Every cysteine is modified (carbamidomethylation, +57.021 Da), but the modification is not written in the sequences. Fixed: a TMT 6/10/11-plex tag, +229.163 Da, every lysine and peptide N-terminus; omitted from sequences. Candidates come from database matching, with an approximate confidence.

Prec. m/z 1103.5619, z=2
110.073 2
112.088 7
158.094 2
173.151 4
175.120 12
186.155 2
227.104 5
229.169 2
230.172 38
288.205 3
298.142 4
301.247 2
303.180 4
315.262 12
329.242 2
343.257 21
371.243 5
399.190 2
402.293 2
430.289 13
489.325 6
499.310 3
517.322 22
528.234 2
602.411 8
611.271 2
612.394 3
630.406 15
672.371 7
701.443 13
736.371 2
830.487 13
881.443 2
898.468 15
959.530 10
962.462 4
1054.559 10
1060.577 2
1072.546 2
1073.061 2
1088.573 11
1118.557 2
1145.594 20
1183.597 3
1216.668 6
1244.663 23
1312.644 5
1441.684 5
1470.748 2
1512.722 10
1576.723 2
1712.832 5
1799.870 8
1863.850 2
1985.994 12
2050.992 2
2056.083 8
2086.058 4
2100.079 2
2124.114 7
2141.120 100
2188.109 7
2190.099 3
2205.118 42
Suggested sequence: LSSIAEEEGVPEATEM(ox)IR - secure
Modified residues: oxidation on M16
Chemical formula: C90[13C]4H157N22[15N]O35S
Bonds covered: 13 of 17
Protein match: DNA starvation/stationary phase protection protein (H16_A3108, Q0K738)
Protein's organism: Cupriavidus necator
Residues the ladder does not order: P11-E12, A13-M16
Peak identities:
110.073 2 n/a
112.088 7 immonium R-NH3
158.094 2 y1-NH3
173.151 4 n/a
175.120 12 y1
186.155 2 n/a
227.104 5 n/a
229.169 2 n/a
230.172 38 cleaved tag
288.205 3 y2
298.142 4 internal-PEA
301.247 2 n/a
303.180 4 n/a
315.262 12 a1
329.242 2 n/a
343.257 21 b1
371.243 5 y3-CH4SO
399.190 2 internal-PEAT
402.293 2 a2
430.289 13 b2
489.325 6 a3
499.310 3 b3-H2O
517.322 22 b3
528.234 2 internal-PEATE
602.411 8 a4
611.271 2 n/a
612.394 3 b4-H2O
630.406 15 b4
672.371 7 y6-CH4SO
701.443 13 b5
736.371 2 y6
830.487 13 b6
881.443 2 n/a
898.468 15 y8-CH4SO
959.530 10 b7
962.462 4 y8
1054.559 10 y10-CH4SO
1060.577 2 a8
1072.546 2 n/a
1073.061 2 n/a
1088.573 11 b8
1118.557 2 y10
1145.594 20 b9
1183.597 3 y11-CH4SO
1216.668 6 a10
1244.663 23 b10
1312.644 5 y12-CH4SO
1441.684 5 y13-CH4SO
1470.748 2 b12
1512.722 10 y14-CH4SO
1576.723 2 y14
1712.832 5 n/a
1799.870 8 y17-CH4SO
1863.850 2 n/a
1985.994 12 n/a
2050.992 2 n/a
2056.083 8 n/a
2086.058 4 n/a
2100.079 2 n/a
2124.114 7 n/a
2141.120 100 n/a
2188.109 7 n/a
2190.099 3 n/a
2205.118 42 n/a

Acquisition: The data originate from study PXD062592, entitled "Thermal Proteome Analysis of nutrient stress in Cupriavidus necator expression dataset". This one is from Cupriavidus necator H16. Sample conditions: strain: H16; material: cells. Digestion: trypsin. The spectra were recorded on Q Exactive. Peaks come from MaxQuant's processed lists, in which most multiply charged fragments are given as 1+.